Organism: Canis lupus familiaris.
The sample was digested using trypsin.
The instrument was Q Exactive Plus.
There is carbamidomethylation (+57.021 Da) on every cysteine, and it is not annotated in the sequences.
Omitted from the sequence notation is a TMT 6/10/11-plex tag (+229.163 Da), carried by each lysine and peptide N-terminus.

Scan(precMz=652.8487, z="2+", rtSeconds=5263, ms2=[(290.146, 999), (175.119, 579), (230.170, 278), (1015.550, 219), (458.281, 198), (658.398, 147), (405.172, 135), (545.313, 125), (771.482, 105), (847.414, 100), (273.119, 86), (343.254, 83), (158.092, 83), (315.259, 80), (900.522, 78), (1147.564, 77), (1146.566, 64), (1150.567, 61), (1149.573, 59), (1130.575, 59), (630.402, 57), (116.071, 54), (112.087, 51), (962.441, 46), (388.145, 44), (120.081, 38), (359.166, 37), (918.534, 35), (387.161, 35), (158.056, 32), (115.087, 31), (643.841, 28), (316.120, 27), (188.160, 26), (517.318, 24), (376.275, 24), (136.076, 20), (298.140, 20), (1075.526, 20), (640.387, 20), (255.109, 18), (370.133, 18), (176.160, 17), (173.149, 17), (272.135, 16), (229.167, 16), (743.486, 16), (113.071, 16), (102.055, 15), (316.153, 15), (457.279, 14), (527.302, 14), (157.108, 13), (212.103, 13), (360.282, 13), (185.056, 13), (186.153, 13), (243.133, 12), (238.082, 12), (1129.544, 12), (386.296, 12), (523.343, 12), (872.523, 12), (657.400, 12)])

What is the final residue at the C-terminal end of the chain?
Arginine, R.

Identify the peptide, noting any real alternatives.
#1 IDSLLEN[Deamidated]DR: high

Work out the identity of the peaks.
290.146 [y2], 175.119 [y1], 230.170 [tag ion], 1015.550 [b7], 458.281 [b2], 658.398 [b4], 405.172 [y3], 545.313 [b3], 771.482 [b5], 847.414 [y7], 273.119 [y2-NH3], 343.254 [b1], 158.092 [y1-NH3], 315.259 [a1], 900.522 [b6], 1130.575 [b8], 630.402 [a4], 112.087 [immonium R-NH3], 962.441 [y8], 388.145 [y3-NH3], 387.161 [y3-H2O], 643.841 [parent-H2O²⁺], 517.318 [a3], 298.140 [internal-DSL-H2O], 640.387 [b4-H2O], 272.135 [y2-H2O], 743.486 [a5], 102.055 [immonium E], 316.153 [internal-DSL], 527.302 [b3-H2O], 157.108 [y1-H2O], 243.133 [internal-LE], 872.523 [a6]

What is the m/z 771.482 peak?
The identity of the m/z 771.482 peak is b5: the first 5 residues (IDSLL), charge 1+.

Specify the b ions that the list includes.
b1, b2, b3, b4, b5, b6, b7 and b8.